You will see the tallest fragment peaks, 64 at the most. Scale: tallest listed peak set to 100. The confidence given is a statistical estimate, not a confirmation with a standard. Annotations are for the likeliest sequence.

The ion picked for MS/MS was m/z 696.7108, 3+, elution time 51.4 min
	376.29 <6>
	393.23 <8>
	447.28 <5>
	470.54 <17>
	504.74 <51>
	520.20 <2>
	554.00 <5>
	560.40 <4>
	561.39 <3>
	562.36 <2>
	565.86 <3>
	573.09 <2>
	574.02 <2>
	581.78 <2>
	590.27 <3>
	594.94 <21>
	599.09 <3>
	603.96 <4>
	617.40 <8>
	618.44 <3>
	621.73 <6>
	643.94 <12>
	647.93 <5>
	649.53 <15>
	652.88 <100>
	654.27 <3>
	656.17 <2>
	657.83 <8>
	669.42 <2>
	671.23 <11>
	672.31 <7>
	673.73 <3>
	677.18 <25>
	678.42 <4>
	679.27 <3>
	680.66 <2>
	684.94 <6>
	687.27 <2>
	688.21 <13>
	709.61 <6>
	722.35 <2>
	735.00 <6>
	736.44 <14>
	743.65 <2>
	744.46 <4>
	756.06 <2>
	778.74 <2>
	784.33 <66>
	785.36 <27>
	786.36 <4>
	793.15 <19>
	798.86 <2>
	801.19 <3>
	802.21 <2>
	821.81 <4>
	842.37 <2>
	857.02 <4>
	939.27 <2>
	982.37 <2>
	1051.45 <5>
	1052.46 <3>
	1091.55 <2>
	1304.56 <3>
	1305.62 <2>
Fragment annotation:
376.29: y1
393.23: y6^2
447.28: y2
470.54: y8^2
504.74: y9-H3PO4^2
617.40: y4
618.44: y4 isotope
652.88: y11^2
671.23: b7
687.27: b15-H3PO4^2
688.21: y5
736.44: b15^2
784.33: b8
793.15: b16^2 or y15-H2O^2
842.37: y7
857.02: b18^2
1051.45: b11-H3PO4
1052.46: b11-H3PO4 isotope
1304.56: y11
1305.62: y11 isotope
Proposed peptide: (+229.16)-GGAAGGALPTS(+79.97)PGPALGAK(+229.16)
Probability: 0.98
Calculated mass: 2087.1182 Da | Precursor mass error: -3.7 ppm | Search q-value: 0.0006

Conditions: Material from Homo sapiens was analysed. Sample conditions: strain: HEK293T; material: cells; extract: phosphopeptide enrichment (Fe-NTA); fraction: 6. The protease used was trypsin. Acquisition: CID on Orbitrap Fusion Lumos. Expect fragment mass errors of up to 0.5 m/z.